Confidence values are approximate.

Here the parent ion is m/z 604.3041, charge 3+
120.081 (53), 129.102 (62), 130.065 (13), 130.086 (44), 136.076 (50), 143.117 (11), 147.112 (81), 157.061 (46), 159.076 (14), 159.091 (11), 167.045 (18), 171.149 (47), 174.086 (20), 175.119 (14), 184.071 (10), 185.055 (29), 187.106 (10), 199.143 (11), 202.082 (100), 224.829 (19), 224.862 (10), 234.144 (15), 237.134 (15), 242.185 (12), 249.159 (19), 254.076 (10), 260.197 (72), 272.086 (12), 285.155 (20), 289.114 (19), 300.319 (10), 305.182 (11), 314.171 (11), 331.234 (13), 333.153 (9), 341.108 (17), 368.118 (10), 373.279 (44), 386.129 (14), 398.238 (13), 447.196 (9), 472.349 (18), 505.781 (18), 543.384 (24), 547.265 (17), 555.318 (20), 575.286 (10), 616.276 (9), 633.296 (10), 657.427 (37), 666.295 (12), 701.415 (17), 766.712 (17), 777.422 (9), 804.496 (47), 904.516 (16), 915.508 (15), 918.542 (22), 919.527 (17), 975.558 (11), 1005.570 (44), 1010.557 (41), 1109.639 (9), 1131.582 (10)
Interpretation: VHGWE[Carbamidomethyl]TEDVEQIAIK
Confidence in the match: 25%
Close rivals: [Carbamidomethyl]-VHGWETEDVEQIAIK (5%)
Assigned peaks for the leading candidate:
mz,ion
129.102,y1-H2O
130.086,y1-NH3
147.112,y1
159.091,Imm-W
237.134,b2
242.185,y2-H2O
260.197,y2
331.234,y3
666.295,b5
701.415,y6
915.508,y8

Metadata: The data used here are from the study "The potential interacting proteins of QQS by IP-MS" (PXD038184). Sample source (organism): Arabidopsis thaliana. The peptides result from digestion with trypsin. The peptide ions were fragmented by HCD; the mass spectrometer was LTQ.